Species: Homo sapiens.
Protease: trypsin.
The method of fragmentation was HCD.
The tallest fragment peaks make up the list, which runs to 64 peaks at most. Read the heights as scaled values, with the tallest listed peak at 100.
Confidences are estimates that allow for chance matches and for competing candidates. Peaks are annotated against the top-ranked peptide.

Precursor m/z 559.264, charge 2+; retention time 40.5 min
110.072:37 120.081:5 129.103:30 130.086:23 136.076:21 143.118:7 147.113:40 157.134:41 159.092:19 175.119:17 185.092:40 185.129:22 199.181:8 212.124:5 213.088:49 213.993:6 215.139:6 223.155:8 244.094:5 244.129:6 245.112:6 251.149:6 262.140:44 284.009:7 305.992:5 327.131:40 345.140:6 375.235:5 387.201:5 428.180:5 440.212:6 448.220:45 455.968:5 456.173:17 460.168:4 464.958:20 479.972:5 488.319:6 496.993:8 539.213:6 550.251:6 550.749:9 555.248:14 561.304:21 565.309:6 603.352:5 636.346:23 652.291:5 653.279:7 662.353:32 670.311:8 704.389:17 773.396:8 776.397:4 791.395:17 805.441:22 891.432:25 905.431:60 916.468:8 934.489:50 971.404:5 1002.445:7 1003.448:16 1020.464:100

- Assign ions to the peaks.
  - y(1) +K, 147.113
- y(2) +D, 262.140
- y(3) +W, 448.220
- y(4) +L, 561.304
- y(5) +T, 662.353
- y(6) +E, 791.395
- y(7) +N, 905.431
- y(8) +D, 1020.464
- b(2) +PD, 213.088
- b(3) +N, 327.131
- b(4) +E, 456.173
- b(6) +TL, 670.311
- b(8) +WD, 971.404
- y(1)-H2O, 129.103
- y(1)-NH3, 130.086
- y(2)-H2O, 244.129
- y(2)-NH3, 245.112
- y(8)-H2O, 1002.445
- b(5)-H2O, 539.213
- b(6)-H2O, 652.291
- b(6)-NH3, 653.279
- a(2), 185.092
- a(4), 428.180
- precursor-H2O 2+, 550.251
- precursor-NH3 2+, 550.749
- TL internal, 215.139
- NE internal, 244.094
- NET internal, 345.140
- DNET internal, 460.168
- imm. W, 159.092

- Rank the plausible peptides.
  #1 PDNETLWDK 99%

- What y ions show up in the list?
  y1, y2, y3, y4, y5, y6, y7 and y8.